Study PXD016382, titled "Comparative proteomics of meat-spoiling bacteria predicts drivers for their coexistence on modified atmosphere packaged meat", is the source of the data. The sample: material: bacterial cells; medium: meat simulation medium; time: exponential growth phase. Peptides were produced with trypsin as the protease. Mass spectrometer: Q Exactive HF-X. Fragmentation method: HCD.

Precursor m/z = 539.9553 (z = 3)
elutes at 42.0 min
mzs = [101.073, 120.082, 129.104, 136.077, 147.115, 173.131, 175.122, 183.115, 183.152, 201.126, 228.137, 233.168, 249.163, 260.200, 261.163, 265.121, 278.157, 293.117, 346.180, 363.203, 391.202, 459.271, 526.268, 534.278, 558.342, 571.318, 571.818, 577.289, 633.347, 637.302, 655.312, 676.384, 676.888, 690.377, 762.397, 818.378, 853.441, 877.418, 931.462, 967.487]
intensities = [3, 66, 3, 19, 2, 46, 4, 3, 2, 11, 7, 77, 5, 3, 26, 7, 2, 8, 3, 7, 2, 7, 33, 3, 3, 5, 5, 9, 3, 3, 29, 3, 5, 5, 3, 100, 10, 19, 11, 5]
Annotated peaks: 175.122 -> y(1), 459.271 -> y(4), 558.342 -> y(5), 534.278 -> precursor-NH3^3+
First choice: KMADEEVSGLVAVNR
ID confidence: possible